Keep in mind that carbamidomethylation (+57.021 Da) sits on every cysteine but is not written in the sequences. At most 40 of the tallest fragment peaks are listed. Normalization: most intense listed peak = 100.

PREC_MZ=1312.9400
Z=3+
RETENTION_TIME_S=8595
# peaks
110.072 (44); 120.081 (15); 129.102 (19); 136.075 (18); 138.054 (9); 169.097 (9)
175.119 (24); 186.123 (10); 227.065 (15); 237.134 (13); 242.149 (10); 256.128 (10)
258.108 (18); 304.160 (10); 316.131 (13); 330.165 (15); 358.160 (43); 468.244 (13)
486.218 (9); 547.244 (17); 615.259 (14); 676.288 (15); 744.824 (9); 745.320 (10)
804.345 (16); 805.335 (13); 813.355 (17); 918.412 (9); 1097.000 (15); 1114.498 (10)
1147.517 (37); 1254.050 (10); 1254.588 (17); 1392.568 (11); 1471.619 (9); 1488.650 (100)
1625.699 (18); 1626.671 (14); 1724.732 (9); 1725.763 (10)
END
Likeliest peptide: SDLQEEGKNAINSPM[Oxidation]SPALVDVHPEDTQLEENEER
Probability: 90%
PTMs: oxidation on M15
Theoretical neutral mass: 3935.7967 Da
Error: +0.4 ppm
Bonds covered: 9 of 34
Source protein: Beta-parvin (PARVB, Q9HBI1)
Location: 39-73
Residues the ladder does not order: S1-V22, P24-D26, T27-Q28, N32-E33
Fragment assignments:
  110.072 imm H
  169.097 PA internal
  175.119 y1
  186.123 GK internal
  237.134 VH internal
  242.149 LQ internal
  256.128 SPA internal
  258.108 QE internal
  304.160 y2
  486.218 DLQE internal
  547.244 y4
  676.288 y5
  744.824 y12++
  745.320 y12++ 13C
  804.345 y13-H2O++
  805.335 y6
  813.355 y13++
  918.412 y7
  1147.517 y9
  1471.619 y12-NH3
  1488.650 y12
  1625.699 y13

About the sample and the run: Species: Homo sapiens. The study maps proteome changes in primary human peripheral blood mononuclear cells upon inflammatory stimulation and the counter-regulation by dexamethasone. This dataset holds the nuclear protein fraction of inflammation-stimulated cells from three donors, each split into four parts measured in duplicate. Conditions of this sample: material: peripheral blood mononuclear cells; treatment: inflammatory stimulation; extract: nuclear proteins; method: Q Exactive LC-MS/MS. The peptide ions were fragmented by HCD.